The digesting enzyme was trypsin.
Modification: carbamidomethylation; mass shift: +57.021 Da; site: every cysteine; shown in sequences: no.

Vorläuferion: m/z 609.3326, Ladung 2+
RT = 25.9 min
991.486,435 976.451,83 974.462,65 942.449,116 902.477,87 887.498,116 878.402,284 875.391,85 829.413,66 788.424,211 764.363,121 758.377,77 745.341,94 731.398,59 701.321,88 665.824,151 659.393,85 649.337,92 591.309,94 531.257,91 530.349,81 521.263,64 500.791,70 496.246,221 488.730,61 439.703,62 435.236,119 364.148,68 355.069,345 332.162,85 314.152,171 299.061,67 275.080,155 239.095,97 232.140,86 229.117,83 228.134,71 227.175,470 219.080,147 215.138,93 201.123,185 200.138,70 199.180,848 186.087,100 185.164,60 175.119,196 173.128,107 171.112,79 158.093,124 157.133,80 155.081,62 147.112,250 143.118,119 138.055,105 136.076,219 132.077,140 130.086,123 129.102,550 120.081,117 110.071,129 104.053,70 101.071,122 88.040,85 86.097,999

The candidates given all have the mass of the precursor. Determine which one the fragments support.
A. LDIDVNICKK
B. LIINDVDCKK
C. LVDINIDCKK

Candidate B: LIINDVDCKK.

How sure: 0.99
Ion assignments:
86.097 Imm-L/I
88.040 Imm-D
129.102 y1-H2O
130.086 y1-NH3
147.112 y1
199.180 a2
200.138 int IN-CO
227.175 b2
228.134 int IN
435.236 y3
439.703 y7^2
496.246 y8^2
649.337 y5
764.363 y6
878.402 y7
974.462 y8-NH3
991.486 y8